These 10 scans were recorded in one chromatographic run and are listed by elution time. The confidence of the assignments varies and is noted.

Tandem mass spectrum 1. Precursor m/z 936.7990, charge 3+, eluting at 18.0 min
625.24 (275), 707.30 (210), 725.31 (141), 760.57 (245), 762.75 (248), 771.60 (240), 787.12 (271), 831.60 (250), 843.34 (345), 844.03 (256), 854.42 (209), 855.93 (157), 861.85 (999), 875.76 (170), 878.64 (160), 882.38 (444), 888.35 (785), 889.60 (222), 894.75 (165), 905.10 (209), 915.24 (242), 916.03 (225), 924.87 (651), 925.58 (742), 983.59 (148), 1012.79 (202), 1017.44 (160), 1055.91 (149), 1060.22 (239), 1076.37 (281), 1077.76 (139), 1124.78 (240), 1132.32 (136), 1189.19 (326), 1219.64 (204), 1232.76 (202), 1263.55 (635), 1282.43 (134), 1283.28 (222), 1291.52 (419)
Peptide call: LITSDKVENFHEEHEKNSHHIHK [0.90]
Theoretical neutral mass: 2807.3739 Da
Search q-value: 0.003
Species: Homo sapiens
Matched peaks:
625.24 275 unassigned
707.30 210 b12^2
725.31 141 unassigned
760.57 245 y18^3
762.75 248 y12^2 or b13-H2O^2
771.60 240 unassigned
787.12 271 unassigned
831.60 250 y13^2 or b14-H2O^2
843.34 345 unassigned
844.03 256 unassigned
854.42 209 y7-H2O
855.93 157 unassigned
861.85 999 y21^3
875.76 170 unassigned
878.64 160 unassigned
882.38 444 unassigned
888.35 785 b22^3
889.60 222 unassigned
894.75 165 unassigned
905.10 209 y14^2 or b15^2
915.24 242 unassigned
916.03 225 unassigned
924.87 651 unassigned
925.58 742 unassigned
983.59 148 b9-NH3 or y8-NH3
1012.79 202 unassigned
1017.44 160 unassigned
1055.91 149 unassigned
1060.22 239 unassigned
1076.37 281 y17^2
1077.76 139 unassigned
1124.78 240 unassigned
1132.32 136 unassigned
1189.19 326 unassigned
1219.64 204 unassigned
1232.76 202 unassigned
1263.55 635 b21^2
1282.43 134 unassigned
1283.28 222 unassigned
1291.52 419 y21^2

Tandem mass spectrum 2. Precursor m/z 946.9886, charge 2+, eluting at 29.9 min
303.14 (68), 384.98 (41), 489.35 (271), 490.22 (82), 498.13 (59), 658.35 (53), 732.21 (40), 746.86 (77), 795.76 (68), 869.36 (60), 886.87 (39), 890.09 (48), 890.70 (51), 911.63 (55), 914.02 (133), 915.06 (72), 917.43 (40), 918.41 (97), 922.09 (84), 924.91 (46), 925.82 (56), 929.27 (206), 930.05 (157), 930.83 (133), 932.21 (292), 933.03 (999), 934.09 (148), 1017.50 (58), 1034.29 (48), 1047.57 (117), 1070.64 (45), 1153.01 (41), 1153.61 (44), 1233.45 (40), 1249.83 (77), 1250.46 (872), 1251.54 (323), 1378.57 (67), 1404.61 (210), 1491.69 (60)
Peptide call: NGMVLKPHFHKDWQR [0.99]
Theoretical neutral mass: 1891.9628 Da
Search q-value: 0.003
Species: Homo sapiens
Matched peaks:
303.14 68 unassigned
384.98 41 b4-NH3
489.35 271 y3
490.22 82 y3 isotope
498.13 59 b5-NH3
658.35 53 unassigned
732.21 40 y5
746.86 77 unassigned
795.76 68 unassigned
869.36 60 y6
886.87 39 unassigned
890.09 48 y14^2
890.70 51 unassigned
911.63 55 unassigned
914.02 133 unassigned
915.06 72 unassigned
917.43 40 unassigned
918.41 97 unassigned
922.09 84 unassigned
924.91 46 unassigned
925.82 56 unassigned
929.27 206 unassigned
930.05 157 unassigned
930.83 133 unassigned
932.21 292 unassigned
933.03 999 unassigned
934.09 148 unassigned
1017.50 58 unassigned
1034.29 48 unassigned
1047.57 117 unassigned
1070.64 45 unassigned
1153.01 41 unassigned
1153.61 44 y8
1233.45 40 y9-NH3
1249.83 77 unassigned
1250.46 872 y9
1251.54 323 y9 isotope
1378.57 67 y10
1404.61 210 b12
1491.69 60 y11

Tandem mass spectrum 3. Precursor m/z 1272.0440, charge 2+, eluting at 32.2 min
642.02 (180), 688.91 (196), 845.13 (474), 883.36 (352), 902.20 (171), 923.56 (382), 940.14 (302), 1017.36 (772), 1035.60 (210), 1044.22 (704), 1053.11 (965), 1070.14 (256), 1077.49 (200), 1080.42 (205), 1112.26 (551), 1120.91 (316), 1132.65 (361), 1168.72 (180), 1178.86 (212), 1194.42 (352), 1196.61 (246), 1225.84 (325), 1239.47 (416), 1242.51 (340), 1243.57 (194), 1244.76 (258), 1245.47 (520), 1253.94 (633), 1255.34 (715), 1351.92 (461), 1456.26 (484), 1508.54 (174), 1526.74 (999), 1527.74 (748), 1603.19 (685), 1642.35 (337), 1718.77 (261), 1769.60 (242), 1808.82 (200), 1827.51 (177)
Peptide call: GMGGHGYGGAGDASSGFHGGHFVHMR [0.90]
Theoretical neutral mass: 2542.0767 Da
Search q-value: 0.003
Species: Homo sapiens
Matched peaks:
642.02 180 b7-H2O
688.91 196 unassigned
845.13 474 b10
883.36 352 y7
902.20 171 b11
923.56 382 unassigned
940.14 302 y8
1017.36 772 b12
1035.60 210 unassigned
1044.22 704 unassigned
1053.11 965 unassigned
1070.14 256 b13-H2O
1077.49 200 y9
1080.42 205 unassigned
1112.26 551 unassigned
1120.91 316 y22^2
1132.65 361 unassigned
1168.72 180 unassigned
1178.86 212 unassigned
1194.42 352 unassigned
1196.61 246 unassigned
1225.84 325 unassigned
1239.47 416 unassigned
1242.51 340 unassigned
1243.57 194 unassigned
1244.76 258 unassigned
1245.47 520 unassigned
1253.94 633 unassigned
1255.34 715 unassigned
1351.92 461 unassigned
1456.26 484 unassigned
1508.54 174 y14-H2O
1526.74 999 y14
1527.74 748 y14 isotope
1603.19 685 unassigned
1642.35 337 unassigned
1718.77 261 unassigned
1769.60 242 y17
1808.82 200 y18-H2O
1827.51 177 unassigned

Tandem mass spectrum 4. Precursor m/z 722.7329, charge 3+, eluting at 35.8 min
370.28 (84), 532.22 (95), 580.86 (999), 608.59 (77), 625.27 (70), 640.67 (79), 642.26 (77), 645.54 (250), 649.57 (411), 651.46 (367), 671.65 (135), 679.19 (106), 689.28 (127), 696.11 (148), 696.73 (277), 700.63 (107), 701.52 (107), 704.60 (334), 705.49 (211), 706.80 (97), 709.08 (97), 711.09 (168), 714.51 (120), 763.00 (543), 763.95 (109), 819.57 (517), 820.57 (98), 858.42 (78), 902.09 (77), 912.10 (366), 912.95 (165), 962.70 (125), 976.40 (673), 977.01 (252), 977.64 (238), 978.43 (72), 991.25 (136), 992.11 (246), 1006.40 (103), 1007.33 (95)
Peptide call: unassigned

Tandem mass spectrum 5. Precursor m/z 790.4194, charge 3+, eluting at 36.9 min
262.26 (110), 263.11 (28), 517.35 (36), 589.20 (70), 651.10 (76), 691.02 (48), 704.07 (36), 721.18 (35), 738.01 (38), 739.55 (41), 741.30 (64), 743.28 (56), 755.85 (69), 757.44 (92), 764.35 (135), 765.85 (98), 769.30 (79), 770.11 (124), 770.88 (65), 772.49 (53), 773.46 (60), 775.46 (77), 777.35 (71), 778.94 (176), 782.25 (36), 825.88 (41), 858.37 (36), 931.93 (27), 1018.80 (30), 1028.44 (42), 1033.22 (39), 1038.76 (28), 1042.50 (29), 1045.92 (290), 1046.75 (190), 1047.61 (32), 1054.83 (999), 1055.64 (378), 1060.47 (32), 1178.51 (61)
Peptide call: RTLRGHLAKIYAMHWGTDSR [0.85]
Theoretical neutral mass: 2368.2335 Da
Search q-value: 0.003
Matched peaks:
262.26 110 y2
263.11 28 unassigned
517.35 36 unassigned
589.20 70 unassigned
651.10 76 unassigned
691.02 48 b12^2
704.07 36 unassigned
721.18 35 unassigned
738.01 38 unassigned
739.55 41 unassigned
741.30 64 unassigned
743.28 56 unassigned
755.85 69 unassigned
757.44 92 unassigned
764.35 135 unassigned
765.85 98 unassigned
769.30 79 unassigned
770.11 124 unassigned
770.88 65 unassigned
772.49 53 unassigned
773.46 60 unassigned
775.46 77 unassigned
777.35 71 unassigned
778.94 176 unassigned
782.25 36 unassigned
825.88 41 unassigned
858.37 36 y7
931.93 27 unassigned
1018.80 30 unassigned
1028.44 42 unassigned
1033.22 39 unassigned
1038.76 28 unassigned
1042.50 29 y9-H2O
1045.92 290 b18-H2O^2 or b18-NH3^2
1046.75 190 unassigned
1047.61 32 unassigned
1054.83 999 b18^2
1055.64 378 unassigned
1060.47 32 y9
1178.51 61 unassigned

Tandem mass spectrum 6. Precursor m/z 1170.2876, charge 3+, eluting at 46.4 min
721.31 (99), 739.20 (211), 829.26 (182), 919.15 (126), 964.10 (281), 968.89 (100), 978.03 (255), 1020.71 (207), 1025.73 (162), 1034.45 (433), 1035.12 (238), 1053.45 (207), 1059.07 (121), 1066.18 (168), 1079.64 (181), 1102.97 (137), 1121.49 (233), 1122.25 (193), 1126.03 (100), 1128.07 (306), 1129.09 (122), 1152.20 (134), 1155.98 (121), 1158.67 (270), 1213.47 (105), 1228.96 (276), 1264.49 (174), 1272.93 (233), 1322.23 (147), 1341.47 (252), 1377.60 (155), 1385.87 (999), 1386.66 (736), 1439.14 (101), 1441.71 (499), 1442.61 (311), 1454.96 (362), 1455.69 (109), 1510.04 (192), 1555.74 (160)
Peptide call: VSSSIQHPETPLHISGFHLPYKPKPPQETEK [0.60]
Matched peaks:
721.31 99 b7-H2O or y12^2
739.20 211 b7
829.26 182 unassigned
919.15 126 unassigned
964.10 281 unassigned
968.89 100 b18-H2O^2
978.03 255 b18^2
1020.71 207 unassigned
1025.73 162 unassigned
1034.45 433 b19^2
1035.12 238 unassigned
1053.45 207 y9
1059.07 121 unassigned
1066.18 168 unassigned
1079.64 181 unassigned
1102.97 137 unassigned
1121.49 233 unassigned
1122.25 193 unassigned
1126.03 100 unassigned
1128.07 306 unassigned
1129.09 122 unassigned
1152.20 134 unassigned
1155.98 121 unassigned
1158.67 270 unassigned
1213.47 105 unassigned
1228.96 276 b22^2
1264.49 174 unassigned
1272.93 233 y22^2
1322.23 147 unassigned
1341.47 252 b24^2
1377.60 155 unassigned
1385.87 999 y24^2
1386.66 736 unassigned
1439.14 101 unassigned
1441.71 499 y12
1442.61 311 y12 isotope
1454.96 362 unassigned
1455.69 109 unassigned
1510.04 192 unassigned
1555.74 160 unassigned

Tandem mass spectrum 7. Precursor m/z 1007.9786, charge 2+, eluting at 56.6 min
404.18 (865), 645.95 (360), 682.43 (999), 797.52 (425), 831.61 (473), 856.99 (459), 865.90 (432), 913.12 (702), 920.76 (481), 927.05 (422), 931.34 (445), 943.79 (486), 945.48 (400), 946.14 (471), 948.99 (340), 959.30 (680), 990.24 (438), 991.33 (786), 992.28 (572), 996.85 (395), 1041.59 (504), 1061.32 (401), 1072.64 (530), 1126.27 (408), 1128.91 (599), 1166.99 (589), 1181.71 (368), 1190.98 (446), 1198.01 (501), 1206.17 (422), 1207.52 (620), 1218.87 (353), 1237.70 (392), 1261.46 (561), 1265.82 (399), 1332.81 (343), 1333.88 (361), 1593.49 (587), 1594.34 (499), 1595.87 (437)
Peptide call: HFHPLFEYFDYESRK [0.90]
Theoretical neutral mass: 2013.9373 Da
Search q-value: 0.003
Species: Homo sapiens
Matched peaks:
404.18 865 b3-H2O
645.95 360 unassigned
682.43 999 y5
797.52 425 y6 or y12^2
831.61 473 unassigned
856.99 459 unassigned
865.90 432 y13^2
913.12 702 unassigned
920.76 481 unassigned
927.05 422 unassigned
931.34 445 unassigned
943.79 486 unassigned
945.48 400 unassigned
946.14 471 unassigned
948.99 340 unassigned
959.30 680 unassigned
990.24 438 unassigned
991.33 786 unassigned
992.28 572 unassigned
996.85 395 unassigned
1041.59 504 unassigned
1061.32 401 unassigned
1072.64 530 unassigned
1126.27 408 unassigned
1128.91 599 unassigned
1166.99 589 unassigned
1181.71 368 unassigned
1190.98 446 unassigned
1198.01 501 unassigned
1206.17 422 unassigned
1207.52 620 unassigned
1218.87 353 unassigned
1237.70 392 unassigned
1261.46 561 unassigned
1265.82 399 unassigned
1332.81 343 unassigned
1333.88 361 unassigned
1593.49 587 y12
1594.34 499 y12 isotope
1595.87 437 unassigned

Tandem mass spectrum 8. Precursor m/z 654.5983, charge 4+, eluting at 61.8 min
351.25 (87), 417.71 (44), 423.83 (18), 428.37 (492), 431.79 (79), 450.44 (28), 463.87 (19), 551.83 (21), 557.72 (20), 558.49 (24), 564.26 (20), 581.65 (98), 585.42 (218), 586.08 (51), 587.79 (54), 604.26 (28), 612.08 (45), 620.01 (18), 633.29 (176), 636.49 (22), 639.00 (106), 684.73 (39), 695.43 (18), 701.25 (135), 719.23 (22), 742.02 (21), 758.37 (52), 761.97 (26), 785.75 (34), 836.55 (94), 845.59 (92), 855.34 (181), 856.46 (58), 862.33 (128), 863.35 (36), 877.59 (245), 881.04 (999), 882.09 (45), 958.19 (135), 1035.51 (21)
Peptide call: AGYRGPFLPGFRPVSSAPGPGWVSR [0.90]
Theoretical neutral mass: 2614.3557 Da
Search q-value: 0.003
Species: Homo sapiens
Matched peaks:
351.25 87 y6^2
417.71 44 unassigned
423.83 18 unassigned
428.37 492 y8^2
431.79 79 b8^2
450.44 28 unassigned
463.87 19 unassigned
551.83 21 unassigned
557.72 20 unassigned
558.49 24 unassigned
564.26 20 unassigned
581.65 98 unassigned
585.42 218 y17^3
586.08 51 unassigned
587.79 54 unassigned
604.26 28 y5
612.08 45 unassigned
620.01 18 unassigned
633.29 176 unassigned
636.49 22 unassigned
639.00 106 b19^3
684.73 39 unassigned
695.43 18 unassigned
701.25 135 y6
719.23 22 unassigned
742.02 21 unassigned
758.37 52 unassigned
761.97 26 unassigned
785.75 34 unassigned
836.55 94 b16-H2O^2
845.59 92 b16^2
855.34 181 y8
856.46 58 y8 isotope
862.33 128 b8
863.35 36 b8 isotope
877.59 245 y17^2
881.04 999 b17^2
882.09 45 unassigned
958.19 135 b19^2
1035.51 21 unassigned

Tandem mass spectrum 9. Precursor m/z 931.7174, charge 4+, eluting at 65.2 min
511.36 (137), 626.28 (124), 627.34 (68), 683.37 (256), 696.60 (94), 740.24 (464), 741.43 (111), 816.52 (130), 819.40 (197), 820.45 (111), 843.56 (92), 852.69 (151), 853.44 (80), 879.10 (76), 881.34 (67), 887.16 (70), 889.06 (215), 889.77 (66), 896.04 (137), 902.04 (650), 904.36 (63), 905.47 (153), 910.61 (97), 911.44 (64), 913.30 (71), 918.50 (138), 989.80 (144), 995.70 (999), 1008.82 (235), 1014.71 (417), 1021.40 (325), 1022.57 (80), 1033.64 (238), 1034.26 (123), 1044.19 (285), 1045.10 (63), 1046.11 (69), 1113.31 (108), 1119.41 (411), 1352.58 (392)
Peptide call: SAPKEPPGLPRPLGSFPC[+57.0215]PTPQEDFPALGGPC[+57.0215]PPR [0.90]
Theoretical neutral mass: 3722.8338 Da
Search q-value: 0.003
Species: Homo sapiens
Matched peaks:
511.36 137 y10^2 or y4-H2O
626.28 124 y5
627.34 68 unassigned
683.37 256 y6
696.60 94 b20^3
740.24 464 y7
741.43 111 y7 isotope
816.52 130 b16^2
819.40 197 y15^2
820.45 111 unassigned
843.56 92 unassigned
852.69 151 unassigned
853.44 80 unassigned
879.10 76 unassigned
881.34 67 unassigned
887.16 70 unassigned
889.06 215 unassigned
889.77 66 unassigned
896.04 137 unassigned
902.04 650 b25^3
904.36 63 unassigned
905.47 153 unassigned
910.61 97 unassigned
911.44 64 unassigned
913.30 71 unassigned
918.50 138 y17^2
989.80 144 unassigned
995.70 999 b28^3
1008.82 235 unassigned
1014.71 417 b29^3
1021.40 325 y10
1022.57 80 y10 isotope
1033.64 238 b30^3
1034.26 123 unassigned
1044.19 285 b20^2
1045.10 63 unassigned
1046.11 69 unassigned
1113.31 108 unassigned
1119.41 411 b32^3
1352.58 392 b25^2

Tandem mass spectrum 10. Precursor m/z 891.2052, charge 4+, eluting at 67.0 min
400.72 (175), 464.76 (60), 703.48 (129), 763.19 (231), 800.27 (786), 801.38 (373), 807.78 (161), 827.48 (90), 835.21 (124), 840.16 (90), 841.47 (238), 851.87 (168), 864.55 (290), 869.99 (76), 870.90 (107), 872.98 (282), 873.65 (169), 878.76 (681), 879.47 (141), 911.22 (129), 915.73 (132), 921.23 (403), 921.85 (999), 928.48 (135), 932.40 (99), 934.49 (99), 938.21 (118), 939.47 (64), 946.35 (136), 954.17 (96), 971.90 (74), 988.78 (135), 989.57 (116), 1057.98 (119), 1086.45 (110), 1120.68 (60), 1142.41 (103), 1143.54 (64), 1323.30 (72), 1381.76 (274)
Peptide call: KLGQHAHPFFFTIPQNLPC[+57.0215]SVTLQPGPEDTGK [0.90]
Theoretical neutral mass: 3560.7875 Da
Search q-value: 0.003
Species: Homo sapiens
Matched peaks:
400.72 175 y8^2
464.76 60 y9^2
703.48 129 y7
763.19 231 b13^2
800.27 786 y8
801.38 373 y8 isotope
807.78 161 b21^3
827.48 90 unassigned
835.21 124 unassigned
840.16 90 unassigned
841.47 238 unassigned
851.87 168 unassigned
864.55 290 unassigned
869.99 76 unassigned
870.90 107 unassigned
872.98 282 unassigned
873.65 169 unassigned
878.76 681 b23^3
879.47 141 unassigned
911.22 129 unassigned
915.73 132 unassigned
921.23 403 unassigned
921.85 999 b24^3
928.48 135 y9
932.40 99 b16^2
934.49 99 unassigned
938.21 118 unassigned
939.47 64 unassigned
946.35 136 unassigned
954.17 96 b25^3
971.90 74 unassigned
988.78 135 unassigned
989.57 116 unassigned
1057.98 119 unassigned
1086.45 110 unassigned
1120.68 60 b30^3
1142.41 103 y11
1143.54 64 y11 isotope
1323.30 72 unassigned
1381.76 274 b24^2

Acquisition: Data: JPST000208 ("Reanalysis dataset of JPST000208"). This one is from Homo sapiens. Sample conditions: material: cultured cells; health: colorectal cancer; mixed cell lines: SW480 (non-metastatic) and SW620 (metastatic). Digestion of the proteins employed trypsin. Tandem mass spectra were obtained on LTQ Orbitrap Velos. Fragment m/z values are accurate only to about 0.5.